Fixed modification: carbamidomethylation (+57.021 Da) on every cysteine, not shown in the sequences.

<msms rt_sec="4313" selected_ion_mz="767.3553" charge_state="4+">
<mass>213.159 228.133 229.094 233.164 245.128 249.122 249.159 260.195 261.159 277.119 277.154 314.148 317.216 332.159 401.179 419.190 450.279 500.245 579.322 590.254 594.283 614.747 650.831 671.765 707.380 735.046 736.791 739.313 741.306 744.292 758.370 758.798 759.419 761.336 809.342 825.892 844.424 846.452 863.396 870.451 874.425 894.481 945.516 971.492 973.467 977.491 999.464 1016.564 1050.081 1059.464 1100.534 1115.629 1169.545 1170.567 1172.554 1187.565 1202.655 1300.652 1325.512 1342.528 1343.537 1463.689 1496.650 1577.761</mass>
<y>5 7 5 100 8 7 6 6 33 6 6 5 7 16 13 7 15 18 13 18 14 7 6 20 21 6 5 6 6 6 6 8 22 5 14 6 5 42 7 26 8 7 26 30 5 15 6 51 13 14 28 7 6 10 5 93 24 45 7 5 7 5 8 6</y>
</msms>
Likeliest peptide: LFEGENEHLSSMNNYLSETYQEFRK via the M+1 peak (0.90)
Formula: C134H197N35O46S
Monoisotopic mass: 3064.3873 Da
Share of listed intensity explained: 48%
Taxon: Homo sapiens
Assigned peaks: 229.094 [internal NN] | 233.164 [a(2)] | 249.122 [internal FE-CO] | 249.159 [internal YL-CO] | 261.159 [b(2)] | 277.119 [internal FE] | 277.154 [internal YL] | 450.279 [y(3)] | 579.322 [y(4)] | 594.283 [y(9)++] | 650.831 [y(10)++] | 707.380 [y(5)] | 870.451 [y(6)] | 971.492 [y(7)] | 1100.534 [y(8)] | 1169.545 [y(9)-H2O] | 1187.565 [y(9)] | 1300.652 [y(10)] | 1577.761 [y(12)]

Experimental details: The sample was sourced from Homo sapiens. Enzymatic digestion was performed using trypsin. How were the ions fragmented? By HCD.